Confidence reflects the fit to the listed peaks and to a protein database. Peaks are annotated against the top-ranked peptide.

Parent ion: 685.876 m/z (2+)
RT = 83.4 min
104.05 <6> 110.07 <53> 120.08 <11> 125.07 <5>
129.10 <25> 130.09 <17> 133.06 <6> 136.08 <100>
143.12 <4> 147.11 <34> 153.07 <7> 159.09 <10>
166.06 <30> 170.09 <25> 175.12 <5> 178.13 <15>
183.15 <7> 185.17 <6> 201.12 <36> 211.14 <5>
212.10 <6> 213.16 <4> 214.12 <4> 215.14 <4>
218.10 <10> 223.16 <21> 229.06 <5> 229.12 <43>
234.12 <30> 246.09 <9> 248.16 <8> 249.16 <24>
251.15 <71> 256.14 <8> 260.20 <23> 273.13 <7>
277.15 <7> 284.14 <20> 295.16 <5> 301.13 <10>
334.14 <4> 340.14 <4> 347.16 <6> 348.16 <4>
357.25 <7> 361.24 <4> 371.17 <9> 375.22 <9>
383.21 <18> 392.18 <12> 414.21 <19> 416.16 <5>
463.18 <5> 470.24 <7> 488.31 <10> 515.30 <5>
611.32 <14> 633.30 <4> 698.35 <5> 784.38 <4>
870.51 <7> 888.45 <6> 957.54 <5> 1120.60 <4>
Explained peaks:
mz,ion
147.11,y1 +K
260.20,y2 +I
375.22,y3 +D
488.31,y4 +I
870.51,y7 +PWV
957.54,y8 +S
1120.60,y9 +Y
251.15,b2 +LH
414.21,b3 +Y
784.38,b6 +SPW
129.10,y1-H2O
130.09,y1-NH3
223.16,a2
185.17,VI-CO internal
201.12,ID-CO internal
213.16,VI internal
229.12,ID internal
256.14,PW-CO internal
273.13,HY-CO internal
284.14,PW internal
301.13,HY internal
348.16,YSP internal
371.17,SPW internal
383.21,PWV internal
470.24,SPWV internal
611.32,PWVID internal
110.07,immonium H
136.08,immonium Y
159.09,immonium W
Candidate sequences:
1) LHYSPWVIDIK: high
PTMs: none | Calculated monoisotopic mass: 1369.7394 Da | Cleavages seen: 8 of 10 | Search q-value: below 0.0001 | Protein match: DUF4393 domain-containing protein (CNH36_01565, A0A0U1MZJ5) | Position in protein: 256-266 | Observed mass: 1369.737 Da | Residues the ladder does not order: L1-H2, P5-W6

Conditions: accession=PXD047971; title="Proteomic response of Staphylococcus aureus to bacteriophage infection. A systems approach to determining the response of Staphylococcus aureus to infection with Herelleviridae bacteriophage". The material is from Staphylococcus aureus. The protein sample was treated with trypsin for digestion. Analysis was carried out on Q Exactive HF.